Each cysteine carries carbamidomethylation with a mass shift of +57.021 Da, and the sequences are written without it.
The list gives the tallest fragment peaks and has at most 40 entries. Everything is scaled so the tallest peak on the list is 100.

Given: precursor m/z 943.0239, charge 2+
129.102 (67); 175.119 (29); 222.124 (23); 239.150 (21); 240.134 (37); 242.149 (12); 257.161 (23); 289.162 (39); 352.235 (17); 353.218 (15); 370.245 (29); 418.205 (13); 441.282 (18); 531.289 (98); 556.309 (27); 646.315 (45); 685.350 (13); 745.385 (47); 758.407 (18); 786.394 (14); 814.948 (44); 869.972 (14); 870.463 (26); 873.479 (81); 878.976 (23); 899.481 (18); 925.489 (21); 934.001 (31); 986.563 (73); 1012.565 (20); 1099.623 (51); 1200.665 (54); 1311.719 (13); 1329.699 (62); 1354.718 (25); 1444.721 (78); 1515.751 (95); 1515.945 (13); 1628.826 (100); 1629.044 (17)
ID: KQLADETLLKVDLENR
Est. probability: 99%
PTMs: none; Formula: C81H141N23O28; Theoretical neutral mass: 1884.0316 Da; Mass error: +0.9 ppm; Source protein: Lamin-B1 (LMNB1, P20700); Position in protein: 182-197; Taxon: Homo sapiens; Measured neutral mass: 1884.033 Da; Stretches of unproven order: none
Fragment annotation: 175.12 y1, 289.16 y2, 418.21 y3, 531.29 y4, 646.32 y5, 745.39 y6, 873.48 y7, 986.56 y8, 758.41 y13(2+), 814.95 y14(2+), 878.98 y15(2+), 257.16 b2, 370.25 b3, 441.28 b4, 556.31 b5, 685.35 b6, 786.39 b7, 899.48 b8, 1012.57 b9, 1311.72 y11-18, 869.97 y15-18(2+), 870.46 y15-17(2+), 239.15 b2-18, 240.13 b2-17, 352.24 b3-18, 353.22 b3-17, 242.15 int. QL

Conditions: Material from Homo sapiens was analysed. Conditions of this sample: clinical group: histologically normal; time: fetal; material: liver; extract: basic reversed-phase peptide fractionation; method: basic reversed-phase fractionation, LTQ Orbitrap Elite; fraction: 05. Proteolytic enzyme: trypsin. Precursors were fragmented using HCD.